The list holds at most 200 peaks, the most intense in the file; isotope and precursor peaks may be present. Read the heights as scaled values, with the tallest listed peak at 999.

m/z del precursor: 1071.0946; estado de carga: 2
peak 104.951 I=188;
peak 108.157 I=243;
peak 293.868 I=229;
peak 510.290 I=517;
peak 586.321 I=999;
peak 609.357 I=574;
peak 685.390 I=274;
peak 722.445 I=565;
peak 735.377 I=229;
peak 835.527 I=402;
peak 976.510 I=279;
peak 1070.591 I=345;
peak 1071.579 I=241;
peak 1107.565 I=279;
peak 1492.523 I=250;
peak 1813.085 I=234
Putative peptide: [-17.0265]-QTALIVLLAQMGSFVPAEAAK
Probability correct: 0.90
Mods: cyclisation to pyroglutamate on the N-terminus | Formula: C98H161N23O28S | Mass error: +6.7 ppm | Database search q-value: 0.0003 | Neutral mass: 2140.175 Da | Order taken from the database: Q1-I5, A9-Q10, G12-F14, P16-K21
Fragment assignments:
586.321 → y6
609.357 → b6
722.445 → b7
510.290 → b5
835.527 → b8
976.510 → y10
1107.565 → y11
685.390 → y7

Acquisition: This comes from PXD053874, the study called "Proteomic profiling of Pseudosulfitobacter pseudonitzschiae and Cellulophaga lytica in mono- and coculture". The study's record names Cellulophaga lytica and Pseudosulfitobacter pseudonitzschiae. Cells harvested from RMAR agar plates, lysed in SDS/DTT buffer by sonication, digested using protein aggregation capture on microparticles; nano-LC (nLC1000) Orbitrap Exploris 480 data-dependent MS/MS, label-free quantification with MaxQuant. The proteins were cleaved with trypsin. Instrument used: Orbitrap Exploris 480. Fragmentation used: HCD.